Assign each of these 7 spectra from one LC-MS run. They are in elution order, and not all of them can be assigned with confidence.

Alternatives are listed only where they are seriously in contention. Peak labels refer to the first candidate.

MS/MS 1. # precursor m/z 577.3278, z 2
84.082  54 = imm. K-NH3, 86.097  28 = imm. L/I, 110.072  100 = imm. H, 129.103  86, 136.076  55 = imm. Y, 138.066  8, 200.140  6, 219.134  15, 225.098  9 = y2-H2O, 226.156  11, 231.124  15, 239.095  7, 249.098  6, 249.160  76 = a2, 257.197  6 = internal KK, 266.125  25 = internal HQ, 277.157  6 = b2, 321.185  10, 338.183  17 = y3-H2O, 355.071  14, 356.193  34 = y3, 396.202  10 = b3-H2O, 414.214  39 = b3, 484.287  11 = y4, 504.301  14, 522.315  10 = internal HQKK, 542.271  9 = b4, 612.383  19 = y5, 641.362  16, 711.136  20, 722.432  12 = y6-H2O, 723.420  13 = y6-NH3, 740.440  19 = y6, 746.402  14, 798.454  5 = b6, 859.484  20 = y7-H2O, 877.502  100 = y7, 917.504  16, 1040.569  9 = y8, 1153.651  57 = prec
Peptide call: LYHQKKIHS
Confidence in the match: favoured

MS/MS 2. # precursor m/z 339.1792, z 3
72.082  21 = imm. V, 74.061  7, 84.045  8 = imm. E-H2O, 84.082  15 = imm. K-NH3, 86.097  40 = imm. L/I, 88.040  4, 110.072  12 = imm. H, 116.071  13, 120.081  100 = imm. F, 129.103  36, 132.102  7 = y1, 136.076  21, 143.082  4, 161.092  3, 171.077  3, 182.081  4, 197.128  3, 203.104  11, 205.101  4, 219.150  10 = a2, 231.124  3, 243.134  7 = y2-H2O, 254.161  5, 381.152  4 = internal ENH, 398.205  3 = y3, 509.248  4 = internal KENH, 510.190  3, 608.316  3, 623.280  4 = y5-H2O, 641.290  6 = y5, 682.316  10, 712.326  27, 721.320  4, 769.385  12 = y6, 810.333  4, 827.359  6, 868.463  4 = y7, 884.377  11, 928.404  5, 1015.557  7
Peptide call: FVKENHEL
Confidence in the match: probable

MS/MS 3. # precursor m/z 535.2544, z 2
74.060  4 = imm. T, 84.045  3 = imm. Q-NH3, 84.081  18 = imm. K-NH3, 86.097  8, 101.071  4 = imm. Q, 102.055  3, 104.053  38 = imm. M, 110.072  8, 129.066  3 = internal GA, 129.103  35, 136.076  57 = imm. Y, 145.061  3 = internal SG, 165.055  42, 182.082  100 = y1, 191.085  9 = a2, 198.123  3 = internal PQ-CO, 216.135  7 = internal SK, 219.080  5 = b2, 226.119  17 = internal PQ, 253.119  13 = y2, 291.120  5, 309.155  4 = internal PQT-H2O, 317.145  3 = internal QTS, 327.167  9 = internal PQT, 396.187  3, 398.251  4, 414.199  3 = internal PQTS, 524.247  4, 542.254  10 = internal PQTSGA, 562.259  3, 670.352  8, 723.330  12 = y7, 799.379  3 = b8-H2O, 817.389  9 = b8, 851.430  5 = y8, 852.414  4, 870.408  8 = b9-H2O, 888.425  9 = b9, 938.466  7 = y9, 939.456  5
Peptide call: MSKPQTSGAY
Confidence in the match: probable

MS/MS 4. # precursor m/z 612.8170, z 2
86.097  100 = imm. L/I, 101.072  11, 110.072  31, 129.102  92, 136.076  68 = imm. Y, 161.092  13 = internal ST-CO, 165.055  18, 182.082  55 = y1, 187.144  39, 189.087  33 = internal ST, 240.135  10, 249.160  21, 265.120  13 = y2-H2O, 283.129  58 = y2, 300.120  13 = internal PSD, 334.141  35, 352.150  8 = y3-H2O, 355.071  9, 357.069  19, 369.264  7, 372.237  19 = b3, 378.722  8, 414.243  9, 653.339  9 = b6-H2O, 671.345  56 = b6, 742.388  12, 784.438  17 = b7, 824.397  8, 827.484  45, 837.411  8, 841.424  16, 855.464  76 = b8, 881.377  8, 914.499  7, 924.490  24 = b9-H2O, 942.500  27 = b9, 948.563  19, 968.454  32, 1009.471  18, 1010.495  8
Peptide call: RSKPSDLASTY
Confidence in the match: secure

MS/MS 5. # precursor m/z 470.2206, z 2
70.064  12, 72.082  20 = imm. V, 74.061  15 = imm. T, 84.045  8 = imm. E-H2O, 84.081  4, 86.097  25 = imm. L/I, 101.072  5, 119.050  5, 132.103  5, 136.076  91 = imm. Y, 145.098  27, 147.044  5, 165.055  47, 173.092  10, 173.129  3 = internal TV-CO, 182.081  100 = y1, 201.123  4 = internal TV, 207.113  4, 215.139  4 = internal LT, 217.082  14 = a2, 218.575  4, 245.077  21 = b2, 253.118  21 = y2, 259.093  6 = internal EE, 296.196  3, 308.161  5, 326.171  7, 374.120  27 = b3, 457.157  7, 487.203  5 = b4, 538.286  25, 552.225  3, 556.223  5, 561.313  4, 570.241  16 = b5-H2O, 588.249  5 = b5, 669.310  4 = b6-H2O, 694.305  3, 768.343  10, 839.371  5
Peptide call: DEELTVAY
Confidence in the match: probable

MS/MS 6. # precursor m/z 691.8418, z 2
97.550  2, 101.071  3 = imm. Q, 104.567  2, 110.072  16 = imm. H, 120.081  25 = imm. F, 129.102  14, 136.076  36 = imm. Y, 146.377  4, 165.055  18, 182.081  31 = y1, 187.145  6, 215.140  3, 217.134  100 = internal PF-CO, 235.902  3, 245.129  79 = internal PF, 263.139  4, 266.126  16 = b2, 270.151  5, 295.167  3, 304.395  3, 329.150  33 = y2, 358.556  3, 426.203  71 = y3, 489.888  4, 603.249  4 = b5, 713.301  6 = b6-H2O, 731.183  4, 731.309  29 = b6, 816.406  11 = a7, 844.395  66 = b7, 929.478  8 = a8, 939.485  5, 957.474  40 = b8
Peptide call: HQYSSQLLPFY
Confidence in the match: secure

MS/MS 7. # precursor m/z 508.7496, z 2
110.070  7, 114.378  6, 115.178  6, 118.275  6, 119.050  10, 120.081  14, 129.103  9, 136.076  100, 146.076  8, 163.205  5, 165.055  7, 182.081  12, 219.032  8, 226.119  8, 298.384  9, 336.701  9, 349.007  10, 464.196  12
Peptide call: no peptide assigned

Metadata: Derived from Homo sapiens. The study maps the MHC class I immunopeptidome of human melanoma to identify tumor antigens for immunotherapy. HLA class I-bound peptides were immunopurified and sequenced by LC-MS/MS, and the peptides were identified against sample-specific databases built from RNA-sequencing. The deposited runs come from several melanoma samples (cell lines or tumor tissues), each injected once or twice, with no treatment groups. Experimental condition: extract: MHC class I immunoprecipitated peptides. Enzyme field: none; sample not digested. Instrument: orbitrap.